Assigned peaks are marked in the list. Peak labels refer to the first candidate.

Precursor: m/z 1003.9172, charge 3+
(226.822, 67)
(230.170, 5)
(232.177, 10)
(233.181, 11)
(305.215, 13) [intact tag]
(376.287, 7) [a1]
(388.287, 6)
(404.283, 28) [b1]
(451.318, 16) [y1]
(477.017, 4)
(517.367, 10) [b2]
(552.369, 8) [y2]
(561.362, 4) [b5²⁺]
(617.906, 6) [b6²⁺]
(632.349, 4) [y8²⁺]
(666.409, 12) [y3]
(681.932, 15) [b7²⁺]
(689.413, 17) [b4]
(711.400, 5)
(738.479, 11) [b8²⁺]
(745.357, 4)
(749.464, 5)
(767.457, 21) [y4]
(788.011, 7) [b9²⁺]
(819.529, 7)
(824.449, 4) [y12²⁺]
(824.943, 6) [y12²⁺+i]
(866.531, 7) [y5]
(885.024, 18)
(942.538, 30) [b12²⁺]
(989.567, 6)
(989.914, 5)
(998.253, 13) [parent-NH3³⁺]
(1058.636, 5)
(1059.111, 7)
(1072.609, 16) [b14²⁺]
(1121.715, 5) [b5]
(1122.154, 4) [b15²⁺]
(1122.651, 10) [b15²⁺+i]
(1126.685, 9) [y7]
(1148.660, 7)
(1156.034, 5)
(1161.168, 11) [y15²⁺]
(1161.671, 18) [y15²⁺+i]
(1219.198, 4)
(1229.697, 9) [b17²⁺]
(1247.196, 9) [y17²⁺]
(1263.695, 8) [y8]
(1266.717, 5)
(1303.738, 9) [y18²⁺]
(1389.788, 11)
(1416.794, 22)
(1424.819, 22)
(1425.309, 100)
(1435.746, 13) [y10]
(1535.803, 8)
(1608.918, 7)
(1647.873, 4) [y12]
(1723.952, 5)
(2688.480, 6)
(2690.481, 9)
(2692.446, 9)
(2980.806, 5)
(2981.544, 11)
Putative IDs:
1. [TMTpro]-VLGDK[TMTpro]IQLVGDDLFVTNTK[TMTpro] + a sodium ion in place of a proton (+21.982 Da) (site open) (0.90)
Precursor neutral mass: 3008.730 Da

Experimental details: Digestion was done with trypsin. Spectra from Orbitrap Fusion Lumos.